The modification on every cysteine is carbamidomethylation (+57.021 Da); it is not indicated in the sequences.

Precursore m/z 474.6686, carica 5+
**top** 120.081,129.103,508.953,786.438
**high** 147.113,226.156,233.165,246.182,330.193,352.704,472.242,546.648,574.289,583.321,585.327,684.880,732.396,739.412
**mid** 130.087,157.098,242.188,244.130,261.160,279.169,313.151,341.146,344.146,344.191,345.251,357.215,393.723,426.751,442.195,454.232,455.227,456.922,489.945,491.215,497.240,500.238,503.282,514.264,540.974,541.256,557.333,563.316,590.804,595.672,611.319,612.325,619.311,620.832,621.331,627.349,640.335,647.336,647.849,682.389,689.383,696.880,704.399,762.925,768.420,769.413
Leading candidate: LKDDLFLGVKDNPKPSQEVVK
P(correct): 99%
Modifications: none; Formula: C107H177N27O33; Intensity explained: 77%; Protein's organism: Homo sapiens; Residues the ladder does not order: L1-K2, N12-K14, S16-E18
Labelled peaks: imm F 120.081; y1-H2O+ 129.103; y1-NH3+ 130.087; y1+ 147.113; int. GV 157.098; int. PK 226.156; int. LF-CO 233.165; b2+ 242.188; int. KD 244.130; y2+ 246.182; int. LF 261.160; int. PSQ 313.151; int. DDL 344.146; y3+ 345.251; b3+ 357.215; y7++ 393.723; int. PSQE 442.195; b4-H2O+ 454.232; int. KDNP 455.227; y12+++ 456.922; b4+ 472.242; y13+++ 489.945; int. DDLF 491.215; y14+++ 508.953; y15+++ 546.648; a5+ 557.333; y10++ 563.316; b5+ 585.327; y16+++ 595.672; y11-NH3++ 612.325; y11++ 620.832; y11++ M+1 621.331; int. PSQEVV 640.335; y12++ 684.880; y6+ 689.383; a6+ 704.399; b6+ 732.396; y14++ 762.925; y7-H2O+ 768.420; y7-NH3+ 769.413; y7+ 786.438

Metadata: Organism: Homo sapiens. Protein cleavage by trypsin. Note that fragmentation was by HCD.